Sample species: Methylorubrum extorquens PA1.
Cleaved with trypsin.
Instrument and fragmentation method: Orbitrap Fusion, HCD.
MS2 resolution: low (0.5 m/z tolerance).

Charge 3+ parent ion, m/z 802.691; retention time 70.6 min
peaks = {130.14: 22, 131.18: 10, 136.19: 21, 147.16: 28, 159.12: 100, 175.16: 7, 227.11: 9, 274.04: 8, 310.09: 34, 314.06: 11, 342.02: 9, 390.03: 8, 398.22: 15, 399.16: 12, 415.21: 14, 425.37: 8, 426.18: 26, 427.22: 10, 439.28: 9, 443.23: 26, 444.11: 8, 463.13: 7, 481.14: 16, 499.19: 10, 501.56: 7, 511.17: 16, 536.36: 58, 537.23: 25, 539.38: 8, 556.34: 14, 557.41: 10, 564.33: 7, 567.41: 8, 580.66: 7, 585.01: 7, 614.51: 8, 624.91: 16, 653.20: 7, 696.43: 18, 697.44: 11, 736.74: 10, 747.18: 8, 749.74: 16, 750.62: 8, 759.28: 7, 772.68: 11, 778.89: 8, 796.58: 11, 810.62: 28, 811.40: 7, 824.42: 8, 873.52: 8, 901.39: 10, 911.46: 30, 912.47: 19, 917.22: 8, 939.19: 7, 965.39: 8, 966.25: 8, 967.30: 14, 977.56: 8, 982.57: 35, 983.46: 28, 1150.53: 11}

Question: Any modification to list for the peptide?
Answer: Modified: yes (carbamidomethylation on C17).

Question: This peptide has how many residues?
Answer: Number of residues: 21.

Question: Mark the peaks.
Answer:
147.16	y1+ +K
310.09	y2+ +Y
439.28	y3+ +E
536.36	y4+ +P
696.43	y5+ +C(+57.02)
911.46	y7+ +TN
585.01	y9++ +WA
443.23	b5+
556.34	b6+ +I
873.52	b9+ +TTD
130.14	y1-NH3+
965.39	y8-NH3+
1150.53	y9-H2O+
425.37	b5-H2O+
426.18	b5-NH3+
539.38	b6-NH3+
982.57	y8+ or y16++
136.19	imm. Y
427.22	b5-NH3+ isotope
444.11	b5+ isotope
537.23	y4+ isotope
912.47	y7+ isotope

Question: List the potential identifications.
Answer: TGANVITTDYSDWATNC(+57.02)PEYK - 99%

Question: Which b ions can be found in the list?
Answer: b5, b6 and b9.